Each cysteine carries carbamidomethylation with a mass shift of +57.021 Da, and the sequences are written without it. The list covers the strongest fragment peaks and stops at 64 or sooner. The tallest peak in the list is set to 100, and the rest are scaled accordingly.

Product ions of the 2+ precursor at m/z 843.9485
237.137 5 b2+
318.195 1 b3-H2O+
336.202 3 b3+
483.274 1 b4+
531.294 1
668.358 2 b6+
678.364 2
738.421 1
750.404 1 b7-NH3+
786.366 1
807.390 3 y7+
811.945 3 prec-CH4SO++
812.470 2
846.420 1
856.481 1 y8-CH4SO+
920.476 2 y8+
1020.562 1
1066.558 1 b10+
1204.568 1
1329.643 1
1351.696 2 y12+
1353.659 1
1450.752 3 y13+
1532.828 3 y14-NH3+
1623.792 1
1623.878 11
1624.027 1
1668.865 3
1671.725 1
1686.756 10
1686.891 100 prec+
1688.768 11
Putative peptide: HVVFGQVIEGM[Oxidation]DIVK
Certainty: high
Modifications: oxidation on M11
Chemical formula: C76H123N19O22S
Intensity explained: 72%
Bonds covered: 7 of 14
Precursor neutral mass: 1685.882 Da
Order not fixed by the main ion series: H1-V2, G5-Q6, E9-G10, M11-K15

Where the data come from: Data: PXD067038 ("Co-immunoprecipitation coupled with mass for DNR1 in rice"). Source species: Oryza sativa. Sample details: strain: Zhonghua 11; genotype: pAct::DNR1-Flag transgenic; treatment: anti-Flag co-immunoprecipitation of DNR1-Flag; extract: anti-Flag immunoprecipitate, gel band. The protein sample was treated with trypsin for digestion. Setup: autoflex, CID.